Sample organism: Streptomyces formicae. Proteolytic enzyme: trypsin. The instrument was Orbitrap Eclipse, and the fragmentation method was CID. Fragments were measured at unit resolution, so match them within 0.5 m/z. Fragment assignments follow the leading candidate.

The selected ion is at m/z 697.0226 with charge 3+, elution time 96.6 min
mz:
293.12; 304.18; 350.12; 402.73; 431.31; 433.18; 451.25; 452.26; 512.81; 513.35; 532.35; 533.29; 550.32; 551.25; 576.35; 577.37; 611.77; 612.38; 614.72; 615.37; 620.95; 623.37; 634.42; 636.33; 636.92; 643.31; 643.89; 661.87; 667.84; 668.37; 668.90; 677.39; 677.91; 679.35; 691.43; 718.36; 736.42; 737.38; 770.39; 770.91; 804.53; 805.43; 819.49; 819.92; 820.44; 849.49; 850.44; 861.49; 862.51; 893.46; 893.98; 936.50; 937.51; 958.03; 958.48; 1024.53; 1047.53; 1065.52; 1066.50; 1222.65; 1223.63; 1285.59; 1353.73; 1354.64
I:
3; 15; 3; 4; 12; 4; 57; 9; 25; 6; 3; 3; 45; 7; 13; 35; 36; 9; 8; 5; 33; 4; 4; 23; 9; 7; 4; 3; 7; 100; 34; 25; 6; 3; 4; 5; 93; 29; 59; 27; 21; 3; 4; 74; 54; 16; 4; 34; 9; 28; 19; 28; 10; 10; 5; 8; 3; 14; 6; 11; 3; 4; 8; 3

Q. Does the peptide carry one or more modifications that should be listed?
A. Yes, the peptide bears a TMTpro tag on the N-terminus.

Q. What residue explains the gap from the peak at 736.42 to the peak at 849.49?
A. The spacing of 113.07 matches leucine or isoleucine (L/I), whose residue mass is 113.08.

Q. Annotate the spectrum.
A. 668.37 -> b10-H2O²⁺, 736.42 -> y5, 819.92 -> b12²⁺, 770.39 -> b11²⁺, 451.25 -> y3, 550.32 -> y4, 611.77 -> b9-H2O²⁺, 577.37 -> b8²⁺, 861.49 -> b6, 620.95 -> b9²⁺, 737.38 -> y5 13C, 893.46 -> b13²⁺, 936.50 -> y7, 677.39 -> b10²⁺, 512.81 -> b7²⁺, 804.53 -> b5, 849.49 -> y6, 304.18 -> y2, 1065.52 -> y8, 576.35 -> b3, 431.31 -> b6²⁺, 1222.65 -> b9-H2O, 937.51 -> y7 13C, 958.03 -> b14²⁺, 862.51 -> b6 13C, 452.26 -> y3 13C, 1353.73 -> b10, 1024.53 -> b7, 551.25 -> y4 13C, 643.31 -> y10²⁺, 1066.50 -> y8 13C, 718.36 -> y5-H2O, 691.43 -> b4, 433.18 -> y3-H2O, 850.44 -> y6 13C, 1285.59 -> y10, 634.42 -> y10-H2O²⁺, 1047.53 -> y8-H2O, 1223.63 -> b9-H2O 13C, 1354.64 -> b10 13C, 532.35 -> y4-H2O, 805.43 -> b5 13C

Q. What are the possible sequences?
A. (+304.21)-AAEDIGYESLWVFER, confident, 99%